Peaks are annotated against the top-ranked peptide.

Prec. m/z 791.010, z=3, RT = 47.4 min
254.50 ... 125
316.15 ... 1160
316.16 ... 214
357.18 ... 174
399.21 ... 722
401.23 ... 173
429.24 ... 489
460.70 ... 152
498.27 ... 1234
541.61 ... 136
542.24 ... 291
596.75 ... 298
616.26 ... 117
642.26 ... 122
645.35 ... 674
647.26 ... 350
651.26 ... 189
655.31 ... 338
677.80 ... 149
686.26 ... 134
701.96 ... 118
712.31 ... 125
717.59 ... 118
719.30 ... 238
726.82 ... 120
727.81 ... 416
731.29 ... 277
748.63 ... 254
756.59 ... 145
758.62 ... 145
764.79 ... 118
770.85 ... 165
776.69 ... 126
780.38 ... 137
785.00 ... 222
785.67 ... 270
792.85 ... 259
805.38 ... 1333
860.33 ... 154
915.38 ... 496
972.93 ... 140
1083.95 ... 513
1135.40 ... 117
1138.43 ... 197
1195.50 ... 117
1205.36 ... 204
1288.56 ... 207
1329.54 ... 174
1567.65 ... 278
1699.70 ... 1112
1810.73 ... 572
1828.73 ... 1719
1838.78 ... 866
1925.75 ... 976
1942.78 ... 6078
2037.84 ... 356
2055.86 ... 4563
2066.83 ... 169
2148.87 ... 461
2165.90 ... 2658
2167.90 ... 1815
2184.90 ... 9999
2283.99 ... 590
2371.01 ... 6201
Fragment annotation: y3+ +SHR 399.21, y4+ +V 498.27, y5+ +F 645.35, y6+ +C(+57.02) 805.38, y7++ +D 460.70, y8++ +Y 542.24, y12++ 792.85, y13+ +D 1699.70, y14+ +E 1828.73, y15+ +N 1942.78, y16+ +I 2055.86, y17+ +E 2184.90, y18+ +V 2283.99, b3+ +SVE 316.15, b4+ +I 429.24, b11+ 1288.56, y9-NH3+ 1195.50, y11-H2O++ 719.30, y12-NH3+ 1567.65, y14-H2O+ 1810.73, y15-NH3+ 1925.75, y16-H2O+ 2037.84, y17-NH3+ 2167.90, y17-H2O++ 1083.95, precursor-H2O+++ 785.00, precursor+ 2371.01, int EIN 357.18
Rank 1: SVEINEDEKDEYDC(+57.02)FVSHR, 0.99
Calculated monoisotopic mass: 2370.0070 Da | Share of listed intensity explained: 80% | Bond coverage: 13 of 18 | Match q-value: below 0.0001 | Order not shown by the fragments: E8-E11, S17-R19

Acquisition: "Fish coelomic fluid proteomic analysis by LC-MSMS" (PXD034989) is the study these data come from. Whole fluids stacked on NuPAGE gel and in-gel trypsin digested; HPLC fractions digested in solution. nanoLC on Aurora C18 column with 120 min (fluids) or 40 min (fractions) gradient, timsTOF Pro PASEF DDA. Digestion of the proteins employed trypsin. Analysis was carried out on timsTOF Pro.